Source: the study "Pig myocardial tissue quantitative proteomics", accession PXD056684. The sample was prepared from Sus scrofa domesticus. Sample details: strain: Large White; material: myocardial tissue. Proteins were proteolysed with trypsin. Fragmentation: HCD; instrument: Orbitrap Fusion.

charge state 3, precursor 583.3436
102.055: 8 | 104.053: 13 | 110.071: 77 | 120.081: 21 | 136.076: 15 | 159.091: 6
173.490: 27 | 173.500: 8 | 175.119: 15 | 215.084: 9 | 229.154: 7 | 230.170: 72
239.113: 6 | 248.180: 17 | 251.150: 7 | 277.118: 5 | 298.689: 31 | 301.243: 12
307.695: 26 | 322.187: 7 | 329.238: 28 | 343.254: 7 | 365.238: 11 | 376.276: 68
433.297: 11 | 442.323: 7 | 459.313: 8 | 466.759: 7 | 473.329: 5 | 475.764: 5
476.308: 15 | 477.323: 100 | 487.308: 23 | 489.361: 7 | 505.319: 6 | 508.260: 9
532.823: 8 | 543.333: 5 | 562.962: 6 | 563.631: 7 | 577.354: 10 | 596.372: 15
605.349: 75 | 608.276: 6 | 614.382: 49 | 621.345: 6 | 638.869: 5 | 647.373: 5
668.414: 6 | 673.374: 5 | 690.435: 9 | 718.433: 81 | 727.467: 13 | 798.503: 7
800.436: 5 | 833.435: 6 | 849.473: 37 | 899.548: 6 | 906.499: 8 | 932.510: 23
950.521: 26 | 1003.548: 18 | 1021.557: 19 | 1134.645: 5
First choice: (tmt)-VFELMTALHTK(tmt) (prob. 0.99)
Mods: a TMT 6/10/11-plex tag on the N-terminus and a TMT 6/10/11-plex tag on K11
Chemical formula: C75[13C]8H136N16[15N]2O20S
Observed mass: 1747.009 Da
Stretches of unproven order: none
Peak labels: 102.055 (imm(E)) | 104.053 (imm(M)) | 110.071 (imm(H)) | 120.081 (imm(F)) | 230.170 (whole tag) | 239.113 (internal HT) | 251.150 (internal LH) | 277.118 (internal FE) | 298.689 (y(3)-H2O^2+) | 301.243 (a(1)) | 307.695 (y(3)^2+) | 322.187 (internal ALH) | 329.238 (b(1)) | 376.276 (y(1)) | 459.313 (y(2)-H2O) | 476.308 (b(2)) | 477.323 (y(2)) | 577.354 (a(3)) | 596.372 (y(3)-H2O) | 605.349 (b(3)) | 614.382 (y(3)) | 690.435 (a(4)) | 718.433 (b(4)) | 727.467 (y(4)) | 798.503 (y(5)) | 849.473 (b(5)) | 899.548 (y(6)) | 932.510 (b(6)-H2O) | 950.521 (b(6)) | 1003.548 (b(7)-H2O) | 1021.557 (b(7)) | 1134.645 (b(8))